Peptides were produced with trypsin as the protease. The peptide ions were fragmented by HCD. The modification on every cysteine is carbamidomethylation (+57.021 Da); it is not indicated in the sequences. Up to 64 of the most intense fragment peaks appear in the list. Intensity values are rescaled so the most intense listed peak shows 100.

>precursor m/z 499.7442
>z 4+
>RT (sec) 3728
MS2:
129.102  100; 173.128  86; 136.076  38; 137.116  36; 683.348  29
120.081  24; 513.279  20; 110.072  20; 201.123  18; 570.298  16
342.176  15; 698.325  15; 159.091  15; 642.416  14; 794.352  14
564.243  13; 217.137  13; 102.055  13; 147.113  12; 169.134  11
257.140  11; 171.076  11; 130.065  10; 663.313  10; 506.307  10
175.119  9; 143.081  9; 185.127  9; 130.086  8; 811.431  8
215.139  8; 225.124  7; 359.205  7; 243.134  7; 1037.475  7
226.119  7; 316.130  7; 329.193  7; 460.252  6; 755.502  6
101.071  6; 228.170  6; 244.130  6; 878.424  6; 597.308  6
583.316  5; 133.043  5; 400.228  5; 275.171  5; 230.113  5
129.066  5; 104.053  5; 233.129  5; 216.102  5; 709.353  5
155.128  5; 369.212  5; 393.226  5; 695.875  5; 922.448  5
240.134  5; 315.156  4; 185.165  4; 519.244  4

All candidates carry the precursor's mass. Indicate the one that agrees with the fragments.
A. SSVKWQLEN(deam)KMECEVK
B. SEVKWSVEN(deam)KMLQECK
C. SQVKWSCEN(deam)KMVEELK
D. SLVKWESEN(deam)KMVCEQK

D
Matched b and y ions by option: 1 for A, 2 for B, 2 for C and 9 for D.

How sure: 99%
Peak assignments: {"101.071": "imm. Q", "102.055": "imm. E", "104.053": "imm. M", "129.102": "y1-H2O", "130.086": "y1-NH3", "133.043": "imm. C(cam)", "147.113": "y1", "159.091": "imm. W", "173.128": "a2", "201.123": "b2", "275.171": "y2", "519.244": "y8²⁺", "564.243": "y4", "663.313": "y5", "794.352": "y6", "922.448": "y7", "1037.475": "y8"}